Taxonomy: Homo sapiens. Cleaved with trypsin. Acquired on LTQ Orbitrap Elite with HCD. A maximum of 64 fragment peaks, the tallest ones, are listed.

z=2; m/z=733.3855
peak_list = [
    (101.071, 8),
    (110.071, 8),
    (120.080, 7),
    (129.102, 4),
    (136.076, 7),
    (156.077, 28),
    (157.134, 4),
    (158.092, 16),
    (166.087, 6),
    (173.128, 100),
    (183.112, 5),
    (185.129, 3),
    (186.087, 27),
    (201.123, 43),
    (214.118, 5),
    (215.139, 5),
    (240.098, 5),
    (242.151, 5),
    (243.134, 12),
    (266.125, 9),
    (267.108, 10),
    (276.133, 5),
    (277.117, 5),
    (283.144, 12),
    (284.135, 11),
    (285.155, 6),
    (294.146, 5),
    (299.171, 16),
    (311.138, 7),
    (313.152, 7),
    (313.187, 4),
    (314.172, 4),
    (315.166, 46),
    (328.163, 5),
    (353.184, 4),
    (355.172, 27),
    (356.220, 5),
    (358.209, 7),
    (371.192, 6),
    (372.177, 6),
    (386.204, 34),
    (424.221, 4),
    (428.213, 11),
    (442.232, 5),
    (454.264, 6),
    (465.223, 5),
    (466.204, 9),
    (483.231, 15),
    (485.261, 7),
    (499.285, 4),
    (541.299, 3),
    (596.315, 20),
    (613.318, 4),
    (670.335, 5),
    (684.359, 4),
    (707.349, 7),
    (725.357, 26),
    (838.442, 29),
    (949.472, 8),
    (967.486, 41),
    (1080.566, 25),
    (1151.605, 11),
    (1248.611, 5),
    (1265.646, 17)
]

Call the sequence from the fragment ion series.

From precursor m/z 733.3855 and charge 2+, the neutral mass comes to 1464.756 Da.

y series | from C-terminus | start H2O + H+ (19.018):
y1 156.077: +137.059 = H
y2 284.135: +128.058 = Q
y3 355.172: +71.037 = A
y4 483.231: +128.059 = Q
y5 596.315: +113.084 = L/I
y6 725.357: +129.042 = E
y7 838.442: +113.085 = L/I
y8 967.486: +129.044 = E
y9 1080.566: +113.080 = L/I
y10 1151.605: +71.039 = A
y11 1265.646: +114.041 = N
Taking the last y ion from MH+ leaves 200.12 = a mass that would fit L/I + S, or T + V

The b series goes from the N-terminus, and its starting value is a proton (1.007):
b2 201.123: +200.116 = a mass that would fit L/I + S, or T + V
b3 315.166: +114.043 = N
b4 386.204: +71.038 = A
b5 499.285: +113.081 = L/I

Putting the steps together: [200.116 Da]NALELELQAQH. This is not a full sequence. L = Leu or Ile.

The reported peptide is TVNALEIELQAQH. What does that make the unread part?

200.116 = TV (calculated 200.116)
Calculated mass 1464.757 Da; observed 1464.756 Da.

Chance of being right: 99%
Peak assignments:
mz,ion
101.071,imm(Q)
110.071,imm(H)
156.077,y1
157.134,internal AL-CO
158.092,internal NA-CO
173.128,a2
183.112,b2-H2O
185.129,internal AL
186.087,internal NA
201.123,b2
214.118,internal VN
215.139,internal LE-CO
242.151,internal LQ
243.134,internal LE
266.125,y2-H2O
267.108,y2-NH3
284.135,y2
285.155,internal VNA
299.171,internal NAL
313.187,internal LQA
314.172,internal ALE
315.166,b3
328.163,internal QAQ
353.184,internal ELQ-H2O
355.172,y3
356.220,internal LEI
358.209,a4
371.192,internal ELQ
372.177,internal EIE
386.204,b4
428.213,internal NALE
442.232,internal ELQA
465.223,y4-H2O
466.204,y4-NH3
483.231,y4
485.261,internal LEIE
499.285,b5
596.315,y5
707.349,y6-H2O
725.357,y6
838.442,y7
949.472,y8-H2O
967.486,y8
1080.566,y9
1151.605,y10
1248.611,y11-NH3
1265.646,y11